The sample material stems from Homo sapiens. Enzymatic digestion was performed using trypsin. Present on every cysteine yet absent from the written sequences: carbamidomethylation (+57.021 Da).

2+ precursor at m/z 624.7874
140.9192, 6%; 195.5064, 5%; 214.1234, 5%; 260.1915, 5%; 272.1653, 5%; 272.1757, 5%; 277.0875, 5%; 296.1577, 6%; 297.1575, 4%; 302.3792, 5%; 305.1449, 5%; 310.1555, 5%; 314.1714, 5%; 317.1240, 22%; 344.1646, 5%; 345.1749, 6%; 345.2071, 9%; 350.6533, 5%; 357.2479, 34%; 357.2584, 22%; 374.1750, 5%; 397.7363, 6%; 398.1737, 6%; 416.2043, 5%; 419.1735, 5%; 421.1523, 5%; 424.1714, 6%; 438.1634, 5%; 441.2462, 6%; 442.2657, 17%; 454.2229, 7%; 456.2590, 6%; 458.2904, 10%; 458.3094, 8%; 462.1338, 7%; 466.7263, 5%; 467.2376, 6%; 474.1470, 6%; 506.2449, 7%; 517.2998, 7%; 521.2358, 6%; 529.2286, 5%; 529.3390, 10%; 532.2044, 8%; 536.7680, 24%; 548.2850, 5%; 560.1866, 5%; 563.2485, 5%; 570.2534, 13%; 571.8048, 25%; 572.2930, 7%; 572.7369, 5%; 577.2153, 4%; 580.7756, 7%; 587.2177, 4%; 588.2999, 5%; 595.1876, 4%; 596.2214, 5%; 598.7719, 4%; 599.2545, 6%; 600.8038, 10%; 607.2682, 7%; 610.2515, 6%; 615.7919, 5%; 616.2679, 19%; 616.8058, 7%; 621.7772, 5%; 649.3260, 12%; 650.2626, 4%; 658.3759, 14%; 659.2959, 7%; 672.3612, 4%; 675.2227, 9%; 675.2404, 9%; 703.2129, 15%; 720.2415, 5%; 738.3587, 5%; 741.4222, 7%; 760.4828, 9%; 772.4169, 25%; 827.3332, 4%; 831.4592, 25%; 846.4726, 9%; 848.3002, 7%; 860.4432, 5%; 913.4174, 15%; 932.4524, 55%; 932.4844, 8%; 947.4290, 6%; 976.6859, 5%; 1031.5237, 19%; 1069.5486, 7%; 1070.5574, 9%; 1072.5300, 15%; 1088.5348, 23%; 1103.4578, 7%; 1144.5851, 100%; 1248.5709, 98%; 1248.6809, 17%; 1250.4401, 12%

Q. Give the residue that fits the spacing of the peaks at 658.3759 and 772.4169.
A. Spacing 114.0410 -> asparagine (N), residue mass 114.0429.

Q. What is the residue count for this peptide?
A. The peptide is 11 residues long.

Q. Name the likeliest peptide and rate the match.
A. CGVCNEATPIK (confidence 99%)

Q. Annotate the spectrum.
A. 317.1240 [b3], 357.2479 [y3], 458.2904 [y4], 466.7263 [y8(2+)], 529.3390 [y5], 616.2679 [p-NH3(2+)], 658.3759 [y6], 703.2129 [b6-NH3], 720.2415 [b6], 772.4169 [y7], 932.4524 [y8], 1031.5237 [y9], 1088.5348 [y10], 1248.5709 [p]